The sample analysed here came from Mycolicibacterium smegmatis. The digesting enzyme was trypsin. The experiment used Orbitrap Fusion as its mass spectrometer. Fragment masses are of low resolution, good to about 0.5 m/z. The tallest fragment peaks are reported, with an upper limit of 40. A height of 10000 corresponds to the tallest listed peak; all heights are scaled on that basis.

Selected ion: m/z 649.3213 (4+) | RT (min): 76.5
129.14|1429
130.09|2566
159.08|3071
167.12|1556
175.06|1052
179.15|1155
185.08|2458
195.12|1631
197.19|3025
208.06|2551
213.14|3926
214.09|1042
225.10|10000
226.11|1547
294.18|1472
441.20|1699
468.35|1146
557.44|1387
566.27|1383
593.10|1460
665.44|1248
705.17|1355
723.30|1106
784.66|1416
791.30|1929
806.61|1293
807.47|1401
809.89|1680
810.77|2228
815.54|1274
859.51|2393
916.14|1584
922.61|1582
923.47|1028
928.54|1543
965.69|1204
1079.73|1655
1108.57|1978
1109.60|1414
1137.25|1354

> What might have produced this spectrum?
SHPDLDVNSHGLTLWDLDREFK (confident, 99%)

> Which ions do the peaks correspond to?
- y1-18, 129.14
- y1-17, 130.09
- W immonium, 159.08
- a2, 197.19
- b2, 225.10
- y2, 294.18
- b6, 665.44
- y13-18^2+, 806.61
- y6, 807.47
- y13^2+, 815.54
- y15^2+, 916.14
- y7, 922.61
- y7 iso1, 923.47
- y16^2+, 965.69
- y18^2+, 1079.73
- y8, 1108.57
- y8 iso1, 1109.60
- y19^2+, 1137.25

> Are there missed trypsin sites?
Missed after R19; count 1.

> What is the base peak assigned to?
m/z 225.10 is due to b2, that is, the first 2 residues (SH), charge 1+.